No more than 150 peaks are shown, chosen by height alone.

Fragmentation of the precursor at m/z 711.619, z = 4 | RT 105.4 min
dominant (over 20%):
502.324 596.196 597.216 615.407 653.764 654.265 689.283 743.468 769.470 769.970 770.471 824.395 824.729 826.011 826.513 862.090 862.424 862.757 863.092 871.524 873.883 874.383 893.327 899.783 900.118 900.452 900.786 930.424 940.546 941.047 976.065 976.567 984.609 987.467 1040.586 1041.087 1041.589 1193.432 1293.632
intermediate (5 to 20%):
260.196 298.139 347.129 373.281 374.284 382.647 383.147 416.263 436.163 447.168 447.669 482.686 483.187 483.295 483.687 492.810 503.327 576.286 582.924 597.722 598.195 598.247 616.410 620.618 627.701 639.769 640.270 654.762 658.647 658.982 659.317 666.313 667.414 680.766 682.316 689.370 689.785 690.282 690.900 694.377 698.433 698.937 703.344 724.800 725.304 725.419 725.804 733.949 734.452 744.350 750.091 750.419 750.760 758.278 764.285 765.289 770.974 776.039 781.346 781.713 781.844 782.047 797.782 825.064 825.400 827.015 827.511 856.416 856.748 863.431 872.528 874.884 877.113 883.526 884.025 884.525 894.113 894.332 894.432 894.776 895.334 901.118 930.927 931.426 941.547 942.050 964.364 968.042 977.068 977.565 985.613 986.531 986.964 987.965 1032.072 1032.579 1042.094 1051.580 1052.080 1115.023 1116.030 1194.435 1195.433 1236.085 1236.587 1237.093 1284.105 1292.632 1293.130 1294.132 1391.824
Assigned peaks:
260.20	y2
373.28	y3
502.32	y4
615.41	y5
743.47	y6
871.52	y7
984.61	y8
492.81	y8 2+
698.43	y12 2+
733.95	y13 2+
769.47	y14 2+
826.01	y15 2+
883.53	y16 2+
940.55	y17 2+
976.07	y18 2+
1040.59	y19 2+
436.16	b4
596.20	b5
764.29	b7
893.33	b8
964.36	b9
1193.43	b11
1032.07	y19-NH3 2+
298.14	int PAE
483.30	int LIQQ
598.25	int PAEAND
374.28	y3 isotope
503.33	y4 isotope
616.41	y5 isotope
698.94	y12 2+ isotope
734.45	y13 2+ isotope
765.29	b7 isotope
769.97	y14 2+ isotope
770.47	y14 2+ 2nd isotope
770.97	y14 2+ 3rd isotope
826.51	y15 2+ isotope
827.02	y15 2+ 2nd isotope
827.51	y15 2+ 3rd isotope
872.53	y7 isotope
884.03	y16 2+ isotope
884.53	y16 2+ 2nd isotope
894.33	b8 isotope
895.33	b8 2nd isotope
941.05	y17 2+ isotope
941.55	y17 2+ 2nd isotope
942.05	y17 2+ 3rd isotope
976.57	y18 2+ isotope
977.07	y18 2+ 2nd isotope
977.57	y18 2+ 3rd isotope
985.61	y8 isotope
1032.58	y19-NH3 2+ isotope
1041.09	y19 2+ isotope
1041.59	y19 2+ 2nd isotope
1042.09	y19 2+ 3rd isotope
1194.44	b11 isotope
1195.43	b11 2nd isotope
Proposed peptide: AC[+57.0215]GFC[+57.0215]PAEANDIAAINALIQQIELLK [very strong]
Intensity explained: 44%
Backbone bonds with an ion: 17 of 25
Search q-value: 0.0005
Observed mass: 2842.447 Da
Order not fixed by the main ion series: A1-F4, P6-A7, I15-L18, L25-K26

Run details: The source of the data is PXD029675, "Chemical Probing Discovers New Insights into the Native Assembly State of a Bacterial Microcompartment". In terms of species, the sample is from Salmonella enterica subsp. enterica serovar Typhimurium str. LT2. Recorded for this sample: strain: LT2; treatment: DSSO cross-linker. Enzymatic digestion was performed using trypsin. The fragmentation method was CID, and the measurements were made on Orbitrap Fusion Lumos.